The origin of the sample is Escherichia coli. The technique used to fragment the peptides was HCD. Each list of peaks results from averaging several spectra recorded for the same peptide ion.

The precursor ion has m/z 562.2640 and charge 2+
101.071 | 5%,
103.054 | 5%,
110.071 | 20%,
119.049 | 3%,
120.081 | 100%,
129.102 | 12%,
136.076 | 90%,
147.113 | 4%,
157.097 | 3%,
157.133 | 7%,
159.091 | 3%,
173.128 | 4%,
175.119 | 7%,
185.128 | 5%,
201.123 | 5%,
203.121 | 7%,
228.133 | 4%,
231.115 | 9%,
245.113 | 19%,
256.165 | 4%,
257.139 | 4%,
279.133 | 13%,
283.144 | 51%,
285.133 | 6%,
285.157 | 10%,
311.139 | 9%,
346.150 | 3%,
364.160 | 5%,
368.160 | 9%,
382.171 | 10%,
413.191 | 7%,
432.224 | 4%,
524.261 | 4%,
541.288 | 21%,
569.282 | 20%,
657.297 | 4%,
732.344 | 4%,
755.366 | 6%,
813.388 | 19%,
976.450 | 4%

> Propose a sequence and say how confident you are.
FYGVQFHPE
ID confidence: 99%

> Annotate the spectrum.
101.071 = imm Q, 110.071 = imm H, 120.081 = imm F, 129.102 = int GV-28, 136.076 = imm Y, 157.097 = int GV, 228.133 = int VQ, 245.113 = y2, 257.139 = int FH-28, 283.144 = a2, 285.133 = int FH, 285.157 = int GVQ, 311.139 = b2, 364.160 = y3-18, 368.160 = b3, 382.171 = y3, 413.191 = int QFH, 432.224 = int GVQF, 657.297 = y5, 813.388 = y7

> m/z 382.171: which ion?
Ion: y3. m/z: 382.171. Corresponds to the last 3 residues (HPE), charge 1+.

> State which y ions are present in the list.
y2, y3, y5 and y7.